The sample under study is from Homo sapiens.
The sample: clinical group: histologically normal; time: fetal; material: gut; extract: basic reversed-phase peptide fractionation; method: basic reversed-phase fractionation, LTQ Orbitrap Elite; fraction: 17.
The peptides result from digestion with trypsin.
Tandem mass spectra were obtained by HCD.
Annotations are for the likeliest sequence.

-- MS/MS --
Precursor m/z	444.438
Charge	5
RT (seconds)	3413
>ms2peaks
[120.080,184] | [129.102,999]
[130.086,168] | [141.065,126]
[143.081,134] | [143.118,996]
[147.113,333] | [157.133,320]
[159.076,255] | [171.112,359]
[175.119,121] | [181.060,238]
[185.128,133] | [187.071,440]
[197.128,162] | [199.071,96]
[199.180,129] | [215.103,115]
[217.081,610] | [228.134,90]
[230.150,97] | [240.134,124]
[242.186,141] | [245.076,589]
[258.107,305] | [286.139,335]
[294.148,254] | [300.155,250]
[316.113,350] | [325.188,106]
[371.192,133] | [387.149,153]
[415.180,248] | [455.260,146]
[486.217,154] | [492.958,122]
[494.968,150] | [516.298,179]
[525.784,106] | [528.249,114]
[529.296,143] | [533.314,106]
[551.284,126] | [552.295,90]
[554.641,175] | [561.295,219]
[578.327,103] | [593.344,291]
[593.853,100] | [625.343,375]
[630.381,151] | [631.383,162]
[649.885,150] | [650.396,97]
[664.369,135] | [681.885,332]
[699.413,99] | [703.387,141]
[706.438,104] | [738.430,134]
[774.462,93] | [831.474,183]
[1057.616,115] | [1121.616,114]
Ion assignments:
147.113  y1 +K
294.148  y2 +M(ox)
551.284  y4 +EK
664.369  y5 +L
525.784  y8 2+ +KEE
561.295  y9 2+ +A
625.343  y10 2+ +K
681.885  y11 2+ +L
738.430  y12 2+ +L
516.298  y13 3+ +A
554.641  y14 3+ +D
578.327  y15 3+ +A
171.112  b2 +AV
286.139  b3 +D
415.180  b4 +E
486.217  b5 +A
129.102  y1-H2O
130.086  y1-NH3
230.150  y2-CH4SO
529.296  y9-CH4SO 2+
552.295  y9-H2O 2+
593.344  y10-CH4SO 2+
649.885  y11-CH4SO 2+
143.118  a2
258.107  int. AAD
300.155  int. DAL
316.113  int. DEA
371.192  int. ADAL
387.149  int. DEAA
Candidate sequences:
1. AVDEAADALLKAKEELEKM(ox)K (confidence 99%)
Mods: oxidation on M19
Explained intensity: 56%
Cleavages seen: 15 of 19
Taxon: Homo sapiens
Precursor neutral mass: 2217.154 Da
Residues whose order the peaks leave open: A1-V2, K13-E15, E17-K18